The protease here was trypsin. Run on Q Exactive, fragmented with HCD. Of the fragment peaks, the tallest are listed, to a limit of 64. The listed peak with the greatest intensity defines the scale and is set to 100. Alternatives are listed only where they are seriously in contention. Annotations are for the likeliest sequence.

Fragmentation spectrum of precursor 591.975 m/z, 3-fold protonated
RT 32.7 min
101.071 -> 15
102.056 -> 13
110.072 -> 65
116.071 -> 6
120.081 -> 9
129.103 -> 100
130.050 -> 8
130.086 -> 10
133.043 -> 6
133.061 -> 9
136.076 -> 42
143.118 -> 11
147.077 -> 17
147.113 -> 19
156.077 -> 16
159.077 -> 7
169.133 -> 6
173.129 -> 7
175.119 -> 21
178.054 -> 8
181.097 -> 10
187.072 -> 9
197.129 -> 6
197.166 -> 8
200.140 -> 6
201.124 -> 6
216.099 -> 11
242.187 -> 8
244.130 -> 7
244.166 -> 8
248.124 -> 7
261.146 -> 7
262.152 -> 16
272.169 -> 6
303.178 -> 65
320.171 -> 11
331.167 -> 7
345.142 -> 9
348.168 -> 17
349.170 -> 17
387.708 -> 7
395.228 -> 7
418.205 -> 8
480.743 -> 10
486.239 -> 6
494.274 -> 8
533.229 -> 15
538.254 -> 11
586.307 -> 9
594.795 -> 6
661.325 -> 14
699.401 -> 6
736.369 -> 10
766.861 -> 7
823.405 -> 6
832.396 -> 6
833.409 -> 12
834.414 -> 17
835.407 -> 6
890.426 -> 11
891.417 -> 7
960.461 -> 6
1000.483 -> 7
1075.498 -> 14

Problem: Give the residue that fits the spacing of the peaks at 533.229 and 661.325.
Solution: It works out to 128.096, which fits lysine (K) (residue mass 128.095).

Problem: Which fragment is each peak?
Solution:
- Q immonium, 101.071
- E immonium, 102.056
- y1, 175.119
- b2, 242.187
- y2, 303.178
- y5++, 331.167
- internal SQE, 345.142
- y6++, 387.708
- y3, 418.205
- y8++, 480.743
- y4, 533.229
- y9++, 538.254
- y10++, 594.795
- y5, 661.325
- b6, 699.401
- b13++, 736.369
- y13++, 766.861
- y14++, 823.405
- y8, 960.461
- b9, 1000.483
- y9, 1075.498

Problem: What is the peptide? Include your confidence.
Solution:
* KLSQELN(+0.98)GELKDDQR (99%)

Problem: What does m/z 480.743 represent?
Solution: m/z 480.743 is assigned as y8++, that is, the last 8 residues (GELKDDQR), charge 2+.